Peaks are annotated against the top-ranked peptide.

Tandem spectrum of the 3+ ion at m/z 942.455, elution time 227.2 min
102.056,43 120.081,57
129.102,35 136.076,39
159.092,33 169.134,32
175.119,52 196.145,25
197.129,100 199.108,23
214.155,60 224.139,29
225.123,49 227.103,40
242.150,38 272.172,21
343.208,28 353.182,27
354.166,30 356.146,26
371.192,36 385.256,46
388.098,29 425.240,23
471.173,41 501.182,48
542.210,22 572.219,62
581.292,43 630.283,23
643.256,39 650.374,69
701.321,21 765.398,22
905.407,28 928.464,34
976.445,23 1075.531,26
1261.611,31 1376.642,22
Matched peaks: [(175.12, "y1 +R"), (385.26, "y3 +PL"), (650.37, "y5 +HQ"), (765.40, "y6 +D"), (928.46, "y7 +Y"), (1075.53, "y8 +F"), (1261.61, "y9 +W"), (1376.64, "y10 +D"), (242.15, "b2 +QL"), (371.19, "b3 +E"), (224.14, "b2-H2O"), (225.12, "b2-NH3"), (353.18, "b3-H2O"), (354.17, "b3-NH3"), (581.29, "b5-H2O"), (214.16, "a2"), (169.13, "int. PV-CO"), (197.13, "int. PV"), (199.11, "int. PE-CO"), (227.10, "int. PE"), (356.15, "int. PEE"), (425.24, "int. PVLD"), (471.17, "int. DPEE"), (542.21, "int. PEEDA"), (102.06, "Imm-E"), (120.08, "Imm-F"), (136.08, "Imm-Y"), (159.09, "Imm-W")]
Assignment: QLELDPEEDAPVLDWFYDHQPLR - good
Mods: none
Theoretical neutral mass: 2824.3344 Da
Backbone bonds with an ion: 10 of 22
Protein match: Pre-mRNA-processing-splicing factor 8 (PRPF8, Q6P2Q9)
Location: 192-214
Neutral mass: 2824.343 Da

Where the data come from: Species: Homo sapiens. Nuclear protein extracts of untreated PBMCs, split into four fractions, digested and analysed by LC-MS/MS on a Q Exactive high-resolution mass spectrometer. Fragmentation was carried out by HCD.